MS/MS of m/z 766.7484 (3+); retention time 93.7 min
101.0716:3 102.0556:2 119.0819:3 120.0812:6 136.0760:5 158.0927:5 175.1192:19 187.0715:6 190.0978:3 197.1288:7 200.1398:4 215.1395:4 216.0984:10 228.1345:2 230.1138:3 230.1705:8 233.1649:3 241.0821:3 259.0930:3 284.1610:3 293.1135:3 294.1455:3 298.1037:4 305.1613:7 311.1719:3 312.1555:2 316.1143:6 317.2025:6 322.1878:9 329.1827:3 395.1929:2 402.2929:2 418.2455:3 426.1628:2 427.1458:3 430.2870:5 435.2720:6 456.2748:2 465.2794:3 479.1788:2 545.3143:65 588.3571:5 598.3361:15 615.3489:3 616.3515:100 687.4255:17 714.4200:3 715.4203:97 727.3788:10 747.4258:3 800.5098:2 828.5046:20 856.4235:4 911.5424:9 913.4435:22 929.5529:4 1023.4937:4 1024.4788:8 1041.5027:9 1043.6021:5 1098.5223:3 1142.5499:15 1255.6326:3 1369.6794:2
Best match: (+229.16)-SLDAVITNLTQGEEYLFR
ID confidence: high, 99%
Modified residues: a TMT 6/10/11-plex tag on the N-terminus; Formula: C100[13C]4H165N24[15N]O33; Calculated monoisotopic mass: 2297.2106 Da; Error: +5.5 ppm; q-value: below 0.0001
Peak identities: 101.0716 is imm. Q; 102.0556 is imm. E; 120.0812 is imm. F; 136.0760 is imm. Y; 158.0927 is y1-NH3; 175.1192 is y1; 187.0715 is DA internal; 197.1288 is IT-H2O internal; 200.1398 is NL-CO internal; 215.1395 is IT internal; 216.0984 is TN internal; 228.1345 is NL internal; 230.1138 is TQ internal; 230.1705 is cleaved tag; 241.0821 is EE-H2O internal; 259.0930 is EE internal; 293.1135 is EY internal; 298.1037 is GEE-H2O internal; 305.1613 is y2-NH3; 311.1719 is ITN-H2O internal; 316.1143 is GEE internal; 317.2025 is b1; 322.1878 is y2; 329.1827 is ITN internal; 402.2929 is a2; 418.2455 is y3-NH3; 430.2870 is b2; 435.2720 is y3; 479.1788 is GEEY internal; 545.3143 is b3; 588.3571 is a4; 598.3361 is y4; 616.3515 is b4; 687.4255 is a5; 715.4203 is b5; 727.3788 is y5; 800.5098 is a6; 828.5046 is b6; 856.4235 is y6; 911.5424 is b7-H2O; 913.4435 is y7; 929.5529 is b7; 1023.4937 is y8-H2O; 1024.4788 is y8-NH3; 1041.5027 is y8; 1043.6021 is b8; 1142.5499 is y9; 1255.6326 is y10; 1369.6794 is y11

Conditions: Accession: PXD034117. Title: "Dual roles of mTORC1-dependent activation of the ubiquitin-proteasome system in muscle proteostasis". Taxon: Mus musculus. Conditions of this sample: material: skeletal muscle. The proteins had been digested by trypsin. Tandem mass spectra were obtained on Q Exactive HF.